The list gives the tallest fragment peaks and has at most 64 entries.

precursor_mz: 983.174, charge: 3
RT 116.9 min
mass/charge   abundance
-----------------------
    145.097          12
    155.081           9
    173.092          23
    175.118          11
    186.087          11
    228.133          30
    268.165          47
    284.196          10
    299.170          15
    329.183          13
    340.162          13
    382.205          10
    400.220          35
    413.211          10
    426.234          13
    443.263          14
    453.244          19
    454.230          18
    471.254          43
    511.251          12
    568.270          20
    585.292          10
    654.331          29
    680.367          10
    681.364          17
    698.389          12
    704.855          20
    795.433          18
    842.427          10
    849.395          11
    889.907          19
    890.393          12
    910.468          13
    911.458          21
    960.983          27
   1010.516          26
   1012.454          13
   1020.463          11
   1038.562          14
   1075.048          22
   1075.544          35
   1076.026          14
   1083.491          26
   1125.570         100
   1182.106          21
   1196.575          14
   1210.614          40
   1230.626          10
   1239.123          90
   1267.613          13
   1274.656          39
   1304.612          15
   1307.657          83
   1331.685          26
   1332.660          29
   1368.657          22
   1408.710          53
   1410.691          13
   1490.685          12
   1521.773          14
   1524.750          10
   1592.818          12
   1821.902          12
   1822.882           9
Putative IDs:
  ATLNAGGITEVVNDAITPGDKDFSALTTR | 99%
Matched intensity: 79%
Peak annotations: {"y21^2+": 1125.570, "y24^2+": 1239.123, "y12": 1307.657, "y13": 1408.710, "b3-H2O": 268.165, "b5": 471.254, "y11": 1210.614, "y25^2+": 1274.656, "b4": 400.220, "y20^2+ isotope": 1075.544, "internal-LN": 228.133, "y12^2+": 654.331, "y18^2+": 960.983, "y26^2+": 1331.685, "y19^2+": 1010.516, "b2": 173.092, "y20^2+": 1075.048, "y22^2+": 1182.106, "y17^2+": 911.458, "y13^2+": 704.855, "b7-NH3": 568.270, "b5-H2O": 453.244, "b5-NH3": 454.230, "y7": 795.433, "b8-NH3": 681.364, "internal-LNA": 299.170, "a5": 443.263, "y9": 1038.562, "y14": 1521.773, "internal-TLN": 329.183, "y8": 910.468, "b6-NH3": 511.251, "y17": 1821.902, "b8": 698.389, "y15": 1592.818, "a2": 145.097, "internal-NA": 186.087, "y1": 175.118, "b8-H2O": 680.367, "b4-H2O": 382.205, "b7": 585.292, "y24-NH3^2+": 1230.626, "b2-H2O": 155.081}

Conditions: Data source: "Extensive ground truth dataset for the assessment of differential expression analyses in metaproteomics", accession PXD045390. Enzyme used for proteolysis: trypsin. Which instrument and fragmentation? Orbitrap Exploris 480 and HCD.